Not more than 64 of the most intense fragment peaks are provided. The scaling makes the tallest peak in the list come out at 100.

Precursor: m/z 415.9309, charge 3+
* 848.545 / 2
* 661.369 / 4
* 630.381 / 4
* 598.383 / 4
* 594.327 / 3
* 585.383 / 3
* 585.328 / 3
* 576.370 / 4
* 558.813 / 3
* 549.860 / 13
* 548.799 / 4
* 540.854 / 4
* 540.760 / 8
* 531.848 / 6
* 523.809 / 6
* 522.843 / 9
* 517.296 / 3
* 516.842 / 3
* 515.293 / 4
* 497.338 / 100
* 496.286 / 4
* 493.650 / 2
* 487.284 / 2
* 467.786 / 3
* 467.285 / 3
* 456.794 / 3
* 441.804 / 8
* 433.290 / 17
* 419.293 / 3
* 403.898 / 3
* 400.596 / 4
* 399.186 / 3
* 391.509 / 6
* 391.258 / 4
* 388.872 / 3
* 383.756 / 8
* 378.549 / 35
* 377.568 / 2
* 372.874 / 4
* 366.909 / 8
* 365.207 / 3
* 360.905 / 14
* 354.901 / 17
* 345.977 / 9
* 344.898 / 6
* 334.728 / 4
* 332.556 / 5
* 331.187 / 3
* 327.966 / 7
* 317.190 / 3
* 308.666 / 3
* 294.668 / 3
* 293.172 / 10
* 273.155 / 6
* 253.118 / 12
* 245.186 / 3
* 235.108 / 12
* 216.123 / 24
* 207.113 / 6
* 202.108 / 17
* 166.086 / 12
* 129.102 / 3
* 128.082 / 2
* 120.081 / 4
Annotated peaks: [(166.086, "y1+"), (253.118, "y2+"), (383.756, "b6++"), (433.290, "b7++"), (497.338, "b8++"), (540.854, "b9++"), (235.108, "y2-H2O+"), (848.545, "b7-NH3+"), (531.848, "b9-H2O++"), (120.081, "immonium F")]
Best match: RRINLLVKSF - 0.99
Modifications: none
Monoisotopic mass: 1244.7717 Da
Precursor mass error: -0.7 ppm
Intensity explained: 35%
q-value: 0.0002
From protein: THO complex subunit 7 (THOC7, Q6I9Y2)
Order not shown by the fragments: R1-L6

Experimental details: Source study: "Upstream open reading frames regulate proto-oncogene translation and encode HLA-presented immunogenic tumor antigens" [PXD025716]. Biological source: Homo sapiens. HLA class I immunoaffinity purification with pan-HLA antibody W6/32 from CD34-enriched progenitor cells; peptides separated on 25 cm PepMap nano-LC column, 90 min gradient, Orbitrap Fusion Lumos, data-dependent top-speed CID, m/z 400–650. Sample preparation did not include digestion with a protease. The data were collected using CID fragmentation.